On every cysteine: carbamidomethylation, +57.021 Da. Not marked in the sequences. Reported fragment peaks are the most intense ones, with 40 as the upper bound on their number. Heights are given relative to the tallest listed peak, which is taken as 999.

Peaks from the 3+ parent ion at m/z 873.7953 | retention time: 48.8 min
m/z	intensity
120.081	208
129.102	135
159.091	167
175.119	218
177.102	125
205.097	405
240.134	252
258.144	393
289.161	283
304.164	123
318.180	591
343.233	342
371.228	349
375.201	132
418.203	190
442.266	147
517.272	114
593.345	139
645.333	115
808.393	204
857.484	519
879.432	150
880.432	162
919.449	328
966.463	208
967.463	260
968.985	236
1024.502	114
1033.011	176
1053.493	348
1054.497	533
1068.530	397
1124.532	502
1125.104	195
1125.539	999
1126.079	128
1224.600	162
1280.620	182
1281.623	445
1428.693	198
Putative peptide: LSGLLAQVSSEEDFTGKPGQSTVLR (fairly confident)
Modifications: none
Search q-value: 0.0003
Precursor neutral mass: 2618.364 Da
Marked peaks: 857.484 is y8 | 1068.530 is y20++ | 258.144 is b3 | 371.228 is b4 | 343.233 is a4 | 919.449 is y17++ | 240.134 is b3-H2O | 968.985 is y18++ | 175.119 is y1 | 120.081 is Imm-F | 1033.011 is y19++ | 1024.502 is y19-NH3++

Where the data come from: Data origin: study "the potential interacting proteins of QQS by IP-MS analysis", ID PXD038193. The sample was obtained from Arabidopsis thaliana. The peptides come from proteins digested with trypsin. Instrument and fragmentation method: LTQ, HCD.